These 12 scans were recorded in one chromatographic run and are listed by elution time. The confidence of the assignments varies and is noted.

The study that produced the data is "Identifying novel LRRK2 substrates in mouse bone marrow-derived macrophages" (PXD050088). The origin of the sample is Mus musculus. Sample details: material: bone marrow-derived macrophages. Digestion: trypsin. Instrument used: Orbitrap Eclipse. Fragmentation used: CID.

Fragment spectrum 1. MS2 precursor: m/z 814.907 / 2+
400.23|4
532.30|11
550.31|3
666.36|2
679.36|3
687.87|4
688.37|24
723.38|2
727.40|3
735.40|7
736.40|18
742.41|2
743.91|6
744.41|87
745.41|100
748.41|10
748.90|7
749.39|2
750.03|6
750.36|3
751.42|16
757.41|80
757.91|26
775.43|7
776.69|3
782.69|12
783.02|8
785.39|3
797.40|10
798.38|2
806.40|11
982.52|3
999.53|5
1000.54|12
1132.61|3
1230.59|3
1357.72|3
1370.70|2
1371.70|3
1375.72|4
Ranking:
1. [+304.2071]-GTS[+79.9663]PSSATRPQR (45%)
2. [+304.2071]-GTSPS[+79.9663]SATRPQR (5%)
Assignments, assuming the first:
ion	m/z
y3	400.23
y9	999.53
y9-NH3	982.52
b3-H3PO4	532.30
p-NH3(2+)	806.40

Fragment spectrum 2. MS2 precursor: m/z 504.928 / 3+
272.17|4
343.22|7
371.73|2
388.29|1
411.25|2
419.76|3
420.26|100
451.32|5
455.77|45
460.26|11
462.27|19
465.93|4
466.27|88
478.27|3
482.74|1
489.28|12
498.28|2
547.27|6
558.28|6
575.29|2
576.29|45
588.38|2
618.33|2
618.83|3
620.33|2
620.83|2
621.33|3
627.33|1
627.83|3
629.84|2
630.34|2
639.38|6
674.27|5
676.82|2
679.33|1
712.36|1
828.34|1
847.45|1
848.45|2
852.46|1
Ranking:
1. [+304.2071]-DSS[+79.9663]PGPHK[+304.2071] (80%)
2. [+304.2071]-DS[+79.9663]SPGPHK[+304.2071] (20%)
Assignments, assuming the first:
ion	m/z
y1	451.32
y2	588.38
y3(2+)	343.22
y4(2+)	371.73
y5(2+)	420.26
y7(2+)	547.27
b3	674.27
b5	828.34
y7-H3PO4(2+)	498.28
b3-H3PO4	576.29
b7-H3PO4(2+)	482.74

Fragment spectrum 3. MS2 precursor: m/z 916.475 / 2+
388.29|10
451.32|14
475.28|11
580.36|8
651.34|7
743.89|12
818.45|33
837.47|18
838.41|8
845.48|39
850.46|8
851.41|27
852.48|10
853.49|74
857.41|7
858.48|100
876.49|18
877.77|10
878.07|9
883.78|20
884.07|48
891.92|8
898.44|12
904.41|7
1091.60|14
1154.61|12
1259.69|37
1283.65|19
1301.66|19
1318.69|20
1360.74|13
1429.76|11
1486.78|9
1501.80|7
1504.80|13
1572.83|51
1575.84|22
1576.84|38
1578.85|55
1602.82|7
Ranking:
1. [+304.2071]-S[+79.9663]TPAPREEEK[+304.2071] (85%)
2. [+304.2071]-ST[+79.9663]PAPREEEK[+304.2071] (10%)
Assignments, assuming the first:
ion	m/z
y1	451.32
y2	580.36
y6	1091.60
y8	1259.69
y9	1360.74
b2-H3PO4	475.28
b8-H3PO4	1154.61
b9-H3PO4	1283.65

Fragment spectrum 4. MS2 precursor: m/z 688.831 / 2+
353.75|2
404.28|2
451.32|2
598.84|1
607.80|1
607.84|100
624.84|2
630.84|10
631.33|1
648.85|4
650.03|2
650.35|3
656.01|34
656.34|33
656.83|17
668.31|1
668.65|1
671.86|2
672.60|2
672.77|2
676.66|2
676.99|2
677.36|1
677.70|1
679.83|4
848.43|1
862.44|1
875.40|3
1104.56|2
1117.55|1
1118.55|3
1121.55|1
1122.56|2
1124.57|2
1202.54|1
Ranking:
1. [+304.2071]-VGQM[+15.9949]GS[+79.9663]LER (90%)
Assignments:
ion	m/z
b1	404.28
b8	1202.54
y8-H3PO4	875.40
b6-H3PO4	862.44
b8-H3PO4	1104.56
p-CH4SO(2+)	656.83
p-H2O(2+)	679.83

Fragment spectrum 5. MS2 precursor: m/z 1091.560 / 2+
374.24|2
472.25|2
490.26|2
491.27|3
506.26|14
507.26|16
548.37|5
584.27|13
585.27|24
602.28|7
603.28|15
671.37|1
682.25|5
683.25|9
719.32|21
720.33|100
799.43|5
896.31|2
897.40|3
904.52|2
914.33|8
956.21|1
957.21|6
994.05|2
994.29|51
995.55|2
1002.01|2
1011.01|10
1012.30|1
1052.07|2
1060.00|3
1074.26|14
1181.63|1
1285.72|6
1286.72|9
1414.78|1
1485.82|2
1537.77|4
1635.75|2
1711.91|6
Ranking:
1. [+304.2071]-S[+79.9663]PEAQPVGQGGNQPK[+304.2071] (90%)
Assignments:
ion	m/z
y2	548.37
y6	904.52
y10	1285.72
b5	897.40
b4-H3PO4	671.37
b5-H3PO4	799.43
b7-H3PO4	995.55

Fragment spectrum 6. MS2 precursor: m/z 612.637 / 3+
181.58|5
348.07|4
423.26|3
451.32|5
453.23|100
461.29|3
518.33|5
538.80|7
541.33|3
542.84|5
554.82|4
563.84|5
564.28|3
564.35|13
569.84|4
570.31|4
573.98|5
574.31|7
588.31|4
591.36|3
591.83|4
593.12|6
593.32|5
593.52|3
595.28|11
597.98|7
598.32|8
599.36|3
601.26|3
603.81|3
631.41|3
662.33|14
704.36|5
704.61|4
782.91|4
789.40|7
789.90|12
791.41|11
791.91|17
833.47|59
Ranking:
1. [+304.2071]-NVLSDSRPASYS[+79.9663]R (45%)
2. [+304.2071]-NVLSDSRPAS[+79.9663]YSR (40%)
Assignments, assuming the first:
ion	m/z
b2	518.33
b3	631.41
b5	833.47
b7(2+)	538.80
y6-H3PO4	662.33
y8-H3PO4(2+)	453.23

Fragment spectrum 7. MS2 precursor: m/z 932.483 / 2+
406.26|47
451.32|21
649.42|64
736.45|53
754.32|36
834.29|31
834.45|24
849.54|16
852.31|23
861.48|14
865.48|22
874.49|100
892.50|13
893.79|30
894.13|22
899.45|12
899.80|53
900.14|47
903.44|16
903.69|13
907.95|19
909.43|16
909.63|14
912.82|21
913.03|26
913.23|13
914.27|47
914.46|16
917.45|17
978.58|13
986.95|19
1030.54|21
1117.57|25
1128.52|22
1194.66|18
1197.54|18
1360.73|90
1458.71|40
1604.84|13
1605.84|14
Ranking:
1. [+304.2071]-TPS[+79.9663]SEEISPTK[+304.2071] (90%)
2. [+304.2071]-TPSS[+79.9663]EEISPTK[+304.2071] (5%)
Assignments, assuming the first:
ion	m/z
y1	451.32
y3	649.42
y4	736.45
y5	849.54
y6	978.58
y8	1194.66
y10	1458.71
b1	406.26
b7	1128.52
y10-H3PO4	1360.73
b6-H3PO4	917.45
b7-H3PO4	1030.54
b8-H3PO4	1117.57
b8-H2O	1197.54

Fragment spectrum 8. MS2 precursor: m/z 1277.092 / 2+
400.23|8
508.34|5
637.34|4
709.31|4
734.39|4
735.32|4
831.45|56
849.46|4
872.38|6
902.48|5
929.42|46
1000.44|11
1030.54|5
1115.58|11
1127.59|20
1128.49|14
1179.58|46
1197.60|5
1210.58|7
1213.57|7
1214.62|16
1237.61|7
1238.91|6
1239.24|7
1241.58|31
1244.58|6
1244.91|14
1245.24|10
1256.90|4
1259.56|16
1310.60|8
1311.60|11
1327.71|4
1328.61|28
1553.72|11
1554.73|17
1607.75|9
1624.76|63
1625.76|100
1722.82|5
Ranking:
1. [+304.2071]-DC[+57.0215]EYQQISPGAAPPPAS[+79.9663]PGAR (99%)
Assignments:
ion	m/z
y4	400.23
y7	735.32
y9	929.42
b3	709.31
b4	872.38
b5	1000.44
b6	1128.49
b7	1241.58
b8	1328.61
b11	1553.72
b12	1624.76
y7-H3PO4	637.34
y8-H3PO4	734.39
y9-H3PO4	831.45
y10-H3PO4	902.48
y12-H3PO4	1030.54
y13-H3PO4	1127.59
y14-H3PO4	1214.62
y15-H3PO4	1327.71
b8-H2O	1310.60
b8-H2O 13C	1311.60
b11 13C	1554.73
b12 13C	1625.76

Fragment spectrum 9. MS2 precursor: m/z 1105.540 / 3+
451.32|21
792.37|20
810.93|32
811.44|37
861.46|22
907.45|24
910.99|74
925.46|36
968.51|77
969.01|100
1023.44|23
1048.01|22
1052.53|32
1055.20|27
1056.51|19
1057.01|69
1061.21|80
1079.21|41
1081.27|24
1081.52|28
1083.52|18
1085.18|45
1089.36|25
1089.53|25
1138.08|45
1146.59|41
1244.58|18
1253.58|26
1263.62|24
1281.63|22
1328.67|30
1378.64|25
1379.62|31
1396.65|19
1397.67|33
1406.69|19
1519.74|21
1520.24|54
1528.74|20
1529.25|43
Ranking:
1. [+304.2071]-TS[+79.9663]SFTDQLDDVTPNRENASTQATK[+304.2071] (45%)
2. [+304.2071]-TSS[+79.9663]FTDQLDDVTPNRENASTQATK[+304.2071] (35%)
3. [+304.2071]-T[+79.9663]SSFTDQLDDVTPNRENASTQATK[+304.2071] (5%)
Assignments, assuming the first:
ion	m/z
y1	451.32
y12(2+)	810.93
y13(2+)	861.46
y14(2+)	910.99
y15(2+)	968.51
y18(2+)	1146.59
b6	1023.44
y18-NH3(2+)	1138.08
b6-H3PO4	925.46
b9-H3PO4	1281.63
b10-H3PO4	1396.65
y12(2+) 13C	811.44
y15(2+) 13C	969.01

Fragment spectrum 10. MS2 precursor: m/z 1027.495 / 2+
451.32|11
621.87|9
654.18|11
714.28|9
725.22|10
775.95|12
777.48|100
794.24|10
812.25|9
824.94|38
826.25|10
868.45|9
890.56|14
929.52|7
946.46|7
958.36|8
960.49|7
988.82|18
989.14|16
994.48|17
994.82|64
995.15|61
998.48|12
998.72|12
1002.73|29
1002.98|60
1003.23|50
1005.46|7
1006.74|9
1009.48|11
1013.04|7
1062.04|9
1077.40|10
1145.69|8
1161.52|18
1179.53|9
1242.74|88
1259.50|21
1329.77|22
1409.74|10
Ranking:
1. [+42.0106]-M[+15.9949]ES[+79.9663]PAASPPASLPQTK[+304.2071] (90%)
2. [+42.0106]-M[+15.9949]ESPAAS[+79.9663]PPASLPQTK[+304.2071] (10%)
Assignments, assuming the first:
ion	m/z
y1	451.32
y4	777.48
y5	890.56
y8	1145.69
y9	1242.74
y9(2+)	621.87
y10	1329.77
y14(2+)	868.45
b5	654.18
b6	725.22
b7	812.25
b10	1077.40
y13-H2O(2+)	775.95
b7-H3PO4	714.28
b7-H2O	794.24
b12-H3PO4	1179.53
b12-H2O	1259.50

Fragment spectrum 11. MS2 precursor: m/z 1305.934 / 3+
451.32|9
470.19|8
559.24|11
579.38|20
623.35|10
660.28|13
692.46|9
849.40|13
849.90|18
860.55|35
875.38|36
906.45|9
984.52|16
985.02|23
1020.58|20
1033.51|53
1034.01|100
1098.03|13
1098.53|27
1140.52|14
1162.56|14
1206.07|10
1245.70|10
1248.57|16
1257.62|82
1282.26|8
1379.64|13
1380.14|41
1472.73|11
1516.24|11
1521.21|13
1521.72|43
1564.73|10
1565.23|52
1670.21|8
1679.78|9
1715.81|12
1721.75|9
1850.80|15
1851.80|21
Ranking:
1. [+42.0106]-AESSAATQSPSVSSSSSGAEPSALGGGGGS[+79.9663]PGAC[+57.0215]PALGAK[+304.2071] (90%)
Assignments:
ion	m/z
y1	451.32
y3	579.38
y4	692.46
y6	860.55
y7	1020.58
y10	1245.70
y10(2+)	623.35
y16(2+)	849.40
y20(2+)	1033.51
y21(2+)	1098.03
y28(2+)	1379.64
y31(2+)	1521.21
y32(2+)	1564.73
b6	559.24
b7	660.28
b9	875.38
b19	1721.75
b20	1850.80
y16-H2O	1679.78
y20-H3PO4(2+)	984.52
b5-H2O	470.19
b12-H2O	1140.52
y16(2+) 13C	849.90
y20-H3PO4(2+) 13C	985.02
y20(2+) 13C	1034.01
y21(2+) 13C	1098.53
y31(2+) 13C	1521.72
b20 13C	1851.80

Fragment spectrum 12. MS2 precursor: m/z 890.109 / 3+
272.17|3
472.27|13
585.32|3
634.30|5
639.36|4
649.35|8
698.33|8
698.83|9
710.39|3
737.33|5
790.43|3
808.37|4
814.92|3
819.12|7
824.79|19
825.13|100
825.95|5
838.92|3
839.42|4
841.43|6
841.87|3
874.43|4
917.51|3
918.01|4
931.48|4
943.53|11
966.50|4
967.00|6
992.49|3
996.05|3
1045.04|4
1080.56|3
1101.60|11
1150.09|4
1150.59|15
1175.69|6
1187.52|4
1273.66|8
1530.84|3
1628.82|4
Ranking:
1. [+304.2071]-GRDAGLS[+79.9663]PEQPALALAGVAAS[+79.9663]PR (90%)
Assignments:
ion	m/z
y2	272.17
y7	737.33
y8	808.37
y10	992.49
y13	1273.66
b9(2+)	634.30
b10(2+)	698.33
b13(2+)	838.92
b14(2+)	874.43
b16(2+)	966.50
y7-H3PO4	639.36
y8-H3PO4	710.39
y13-H3PO4	1175.69
b7-H3PO4	943.53
b7-H3PO4(2+)	472.27
b9-H3PO4(2+)	585.32
b10-H3PO4(2+)	649.35
b16-H3PO4(2+)	917.51
b21-H3PO4(2+)	1150.09
b10(2+) 13C	698.83
b13(2+) 13C	839.42
b16-H3PO4(2+) 13C	918.01
b16(2+) 13C	967.00